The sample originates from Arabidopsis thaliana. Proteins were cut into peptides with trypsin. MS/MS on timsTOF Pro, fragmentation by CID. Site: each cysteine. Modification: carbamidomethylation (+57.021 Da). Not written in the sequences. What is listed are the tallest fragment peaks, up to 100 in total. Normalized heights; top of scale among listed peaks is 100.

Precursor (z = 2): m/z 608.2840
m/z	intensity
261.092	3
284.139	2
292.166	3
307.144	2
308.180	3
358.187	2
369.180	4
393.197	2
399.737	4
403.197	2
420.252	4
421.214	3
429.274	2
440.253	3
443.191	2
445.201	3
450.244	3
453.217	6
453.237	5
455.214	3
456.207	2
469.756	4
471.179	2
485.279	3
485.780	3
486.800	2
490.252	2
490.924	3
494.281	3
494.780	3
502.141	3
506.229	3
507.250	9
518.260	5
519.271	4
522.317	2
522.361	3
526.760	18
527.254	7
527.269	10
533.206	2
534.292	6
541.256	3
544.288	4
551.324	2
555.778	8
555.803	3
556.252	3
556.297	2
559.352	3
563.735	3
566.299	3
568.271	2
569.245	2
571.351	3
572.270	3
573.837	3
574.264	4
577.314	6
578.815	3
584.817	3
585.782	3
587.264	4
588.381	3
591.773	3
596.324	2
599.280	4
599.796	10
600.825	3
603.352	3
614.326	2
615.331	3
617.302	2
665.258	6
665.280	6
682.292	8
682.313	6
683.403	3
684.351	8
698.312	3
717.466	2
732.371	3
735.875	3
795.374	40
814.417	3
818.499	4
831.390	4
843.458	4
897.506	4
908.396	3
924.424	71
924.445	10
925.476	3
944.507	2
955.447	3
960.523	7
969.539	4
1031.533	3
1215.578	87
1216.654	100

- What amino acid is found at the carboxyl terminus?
  Arginine (R).

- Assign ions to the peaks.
  1215.578 precursor+, 924.424 y7+, 795.374 y6+, 526.760 y8++, 682.292 y5+, 453.217 y3+, 534.292 b4+, 665.258 y5-NH3+, 599.280 precursor-H2O++, 292.166 b2+, 421.214 b3+, 455.214 b7-NH3++, 506.229 internal LNDY, 485.279 internal KELN, 403.197 b3-H2O+

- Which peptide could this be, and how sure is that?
  YKELNDYDR - secure, 98%

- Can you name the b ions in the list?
  b2, b3 and b4.

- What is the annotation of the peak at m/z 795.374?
  Assignment for m/z 795.374: y6+, i.e. the last 6 residues (LNDYDR), charge 1+.

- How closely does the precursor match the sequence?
  The expected m/z is 608.2857, making the error -2.7 ppm.

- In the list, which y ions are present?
  y3, y5, y6, y7 and y8.